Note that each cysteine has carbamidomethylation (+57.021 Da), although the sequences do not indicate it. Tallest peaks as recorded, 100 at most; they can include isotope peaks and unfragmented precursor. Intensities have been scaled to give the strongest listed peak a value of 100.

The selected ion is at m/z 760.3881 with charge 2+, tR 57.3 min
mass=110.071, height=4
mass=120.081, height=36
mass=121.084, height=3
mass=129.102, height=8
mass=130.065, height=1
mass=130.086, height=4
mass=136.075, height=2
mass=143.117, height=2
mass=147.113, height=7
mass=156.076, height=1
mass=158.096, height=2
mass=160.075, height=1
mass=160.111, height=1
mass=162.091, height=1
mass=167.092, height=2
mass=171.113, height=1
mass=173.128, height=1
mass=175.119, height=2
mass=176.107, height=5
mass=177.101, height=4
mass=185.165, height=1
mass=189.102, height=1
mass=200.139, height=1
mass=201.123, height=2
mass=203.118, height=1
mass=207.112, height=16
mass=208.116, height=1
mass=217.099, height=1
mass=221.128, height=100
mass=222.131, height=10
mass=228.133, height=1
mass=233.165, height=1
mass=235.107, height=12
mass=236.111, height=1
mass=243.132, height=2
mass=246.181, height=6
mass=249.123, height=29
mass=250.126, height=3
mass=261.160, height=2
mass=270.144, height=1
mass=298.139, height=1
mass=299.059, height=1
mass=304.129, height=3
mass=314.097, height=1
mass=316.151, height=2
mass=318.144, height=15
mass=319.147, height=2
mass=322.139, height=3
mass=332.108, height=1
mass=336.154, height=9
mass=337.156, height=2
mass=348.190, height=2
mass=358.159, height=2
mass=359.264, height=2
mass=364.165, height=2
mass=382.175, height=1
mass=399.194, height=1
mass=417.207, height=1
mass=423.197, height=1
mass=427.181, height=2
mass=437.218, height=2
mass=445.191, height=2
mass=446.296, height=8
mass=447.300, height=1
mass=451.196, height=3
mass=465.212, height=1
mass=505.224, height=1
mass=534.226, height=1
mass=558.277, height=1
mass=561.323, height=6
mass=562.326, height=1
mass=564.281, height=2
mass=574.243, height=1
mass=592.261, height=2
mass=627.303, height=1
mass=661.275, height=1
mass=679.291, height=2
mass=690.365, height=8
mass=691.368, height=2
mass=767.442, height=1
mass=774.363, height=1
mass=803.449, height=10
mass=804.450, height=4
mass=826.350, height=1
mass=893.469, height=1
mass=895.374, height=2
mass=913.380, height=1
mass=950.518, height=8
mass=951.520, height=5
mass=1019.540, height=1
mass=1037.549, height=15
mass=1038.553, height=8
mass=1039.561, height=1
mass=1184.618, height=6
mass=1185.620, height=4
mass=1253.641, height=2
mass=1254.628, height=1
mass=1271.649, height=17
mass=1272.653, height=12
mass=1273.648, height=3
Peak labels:
147.113  y1+
246.181  y2+
359.264  y3+
446.296  y4+
561.323  y5+
690.365  y6+
803.449  y7+
950.518  y8+
1037.549  y9+
1184.618  y10+
1271.649  y11+
249.123  b2+
336.154  b3+
129.102  y1-H2O+
130.086  y1-NH3+
1019.540  y9-H2O+
1253.641  y11-H2O+
1254.628  y11-NH3+
318.144  b3-H2O+
465.212  b4-H2O+
221.128  a2+
173.128  int SL-CO
201.123  int SL
207.112  int FS-CO
217.099  int FS-H2O
233.165  int FL-CO
235.107  int FS
243.132  int LE
261.160  int FL
298.139  int DSL-H2O
304.129  int SFS-H2O
314.097  int EDS-H2O
316.151  int DSL
322.139  int SFS
332.108  int EDS
348.190  int SFL
358.159  int LED
364.165  int FSF-H2O
382.175  int FSF
445.191  int LEDS
120.081  imm F
121.084  imm F isotope
208.116  int FS-CO isotope
222.131  a2+ isotope
236.111  int FS isotope
250.126  b2+ isotope
319.147  b3-H2O+ isotope
337.156  b3+ isotope
447.300  y4+ isotope
562.326  y5+ isotope
691.368  y6+ isotope
804.450  y7+ isotope
951.520  y8+ isotope
1038.553  y9+ isotope
1039.561  y9+ 2nd isotope
1185.620  y10+ isotope
1272.653  y11+ isotope
1273.648  y11+ 2nd isotope
Proposed sequence: TFSFSFLEDSLVK
Confidence: high
Lower-ranked matches: none
PTMs: none; Molecular formula: C72H106N14O22; Monoisotopic mass: 1518.7606 Da; Precursor error: +0.7 ppm; Intensity explained: 86%; Bonds covered: 11 of 12; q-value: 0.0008

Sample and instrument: The digestion used trypsin. How were the ions fragmented? By HCD.